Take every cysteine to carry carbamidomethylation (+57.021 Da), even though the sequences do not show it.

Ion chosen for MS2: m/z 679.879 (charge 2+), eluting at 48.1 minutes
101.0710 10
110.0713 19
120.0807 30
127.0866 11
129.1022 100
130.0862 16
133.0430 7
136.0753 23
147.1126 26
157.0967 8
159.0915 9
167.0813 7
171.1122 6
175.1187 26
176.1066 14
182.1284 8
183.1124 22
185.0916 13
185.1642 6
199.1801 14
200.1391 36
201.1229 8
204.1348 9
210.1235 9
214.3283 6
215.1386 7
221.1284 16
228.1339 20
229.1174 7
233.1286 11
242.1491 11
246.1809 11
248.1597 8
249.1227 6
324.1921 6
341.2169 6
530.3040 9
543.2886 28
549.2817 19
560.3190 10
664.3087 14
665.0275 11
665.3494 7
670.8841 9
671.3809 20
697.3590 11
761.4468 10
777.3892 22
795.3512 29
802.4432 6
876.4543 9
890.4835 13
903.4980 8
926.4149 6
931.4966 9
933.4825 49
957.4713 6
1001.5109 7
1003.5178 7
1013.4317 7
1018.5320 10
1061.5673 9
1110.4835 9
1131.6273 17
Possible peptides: {"QVLQETEATIVK": 0.99}
Modified residues: none
Share of listed intensity explained: 33%
Bonds covered: 6 of 11
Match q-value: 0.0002
Precursor neutral mass: 1357.743 Da
Annotation: a1 101.0710; y1-H2O 129.1022; y1-NH3 130.0862; y1 147.1126; a2 200.1391; b2-H2O 210.1235; b2 228.1339; y2 246.1809; b3-NH3 324.1921; b3 341.2169; p-H2O++ 670.8841; y7 761.4468; y8 890.4835; y9-NH3 1001.5109; y9 1018.5320; y10 1131.6273

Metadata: The sample was sourced from Dreissena polymorpha. Proteolysis was carried out with trypsin. Run on Q Exactive.